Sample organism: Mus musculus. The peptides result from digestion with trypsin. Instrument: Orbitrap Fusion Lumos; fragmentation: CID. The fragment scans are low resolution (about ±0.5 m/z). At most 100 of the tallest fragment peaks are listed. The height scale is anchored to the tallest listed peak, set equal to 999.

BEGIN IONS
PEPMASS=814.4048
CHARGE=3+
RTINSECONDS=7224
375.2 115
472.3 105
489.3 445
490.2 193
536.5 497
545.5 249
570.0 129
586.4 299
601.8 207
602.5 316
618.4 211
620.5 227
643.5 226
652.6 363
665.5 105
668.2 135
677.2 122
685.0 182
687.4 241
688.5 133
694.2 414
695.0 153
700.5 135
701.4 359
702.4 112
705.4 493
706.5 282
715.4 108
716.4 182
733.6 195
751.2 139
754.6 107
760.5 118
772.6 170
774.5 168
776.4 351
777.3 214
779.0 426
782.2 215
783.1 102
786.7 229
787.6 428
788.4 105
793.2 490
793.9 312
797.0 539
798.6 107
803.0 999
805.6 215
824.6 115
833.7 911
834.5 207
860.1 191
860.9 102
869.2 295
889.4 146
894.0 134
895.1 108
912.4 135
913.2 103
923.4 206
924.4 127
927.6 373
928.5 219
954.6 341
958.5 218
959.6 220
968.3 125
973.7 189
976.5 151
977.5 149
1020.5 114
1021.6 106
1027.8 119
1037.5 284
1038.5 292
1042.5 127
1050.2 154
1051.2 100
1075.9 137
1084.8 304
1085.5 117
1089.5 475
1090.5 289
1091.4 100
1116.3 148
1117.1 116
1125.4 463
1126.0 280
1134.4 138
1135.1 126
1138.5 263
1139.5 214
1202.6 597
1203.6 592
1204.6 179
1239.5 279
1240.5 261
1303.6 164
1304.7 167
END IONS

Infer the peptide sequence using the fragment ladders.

Precursor m/z 814.4048 at 3+ works out to 2440.193 Da neutral mass.

y series (read from the C-terminus; start 19.018, water plus a proton):
y 375.2: +356.2 = unidentified residues
y 489.3: +114.1 = N
y 618.4: +129.1 = E
y 705.4: +87.0 = S
y 776.4: +71.0 = A
y 923.4: +147.0 = perhaps F, or M(+15.99)
y 1037.5: +114.1 = N
y 1138.5: +101.0 = T
y 1239.5: +101.0 = T
Between the last y ion and the whole peptide (MH+): 1201.7 = unidentified residues

Reading the b ions from the N-terminus, with a proton (1.007) as the start:
b 586.4: +585.4 = unidentified residues
b 687.4: +101.0 = T
b 774.5: +87.1 = S
b 889.4: +114.9 = D
b 976.5: +87.1 = S
b 1089.5: +113.0 = L/I
b 1202.6: +113.1 = L/I
b 1303.6: +101.0 = T

These steps get as far as {585.4}TSDSLLTTN{147.0}ASEN{356.2}, leaving the gaps open. Mass does not tell L from I, so L stands for either.

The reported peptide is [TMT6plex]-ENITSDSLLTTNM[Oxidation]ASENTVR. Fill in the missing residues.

585.4 = [TMT6plex]-ENI (calculated 585.333)
147.0 = M[Oxidation] (calculated 147.035)
356.2 = TVR (calculated 356.217)
Peptide mass: 2440.195 Da (calculated).

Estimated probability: 99%
Labelled peaks: 375.2: y3, 472.3: y4-NH3, 489.3: y4, 490.2: y4 isotope, 570.0: y10²⁺, 586.4: b3, 618.4: y5, 620.5: y11²⁺, 652.6: b10²⁺, 687.4: b4, 688.5: b4 isotope, 694.2: b11-H2O²⁺, 705.4: y6, 706.5: y6 isotope, 733.6: y13²⁺, 774.5: b5, 776.4: y7, 777.3: y7 isotope, 833.7: b13²⁺, 889.4: b6, 912.4: b15²⁺, 923.4: y8, 924.4: y8 isotope, 958.5: b7-H2O, 976.5: b7, 1037.5: y9, 1084.8: b18²⁺, 1089.5: b8, 1090.5: b8 isotope, 1138.5: y10, 1139.5: y10 isotope, 1202.6: b9, 1239.5: y11, 1240.5: y11 isotope, 1303.6: b10, 1304.7: b10 isotope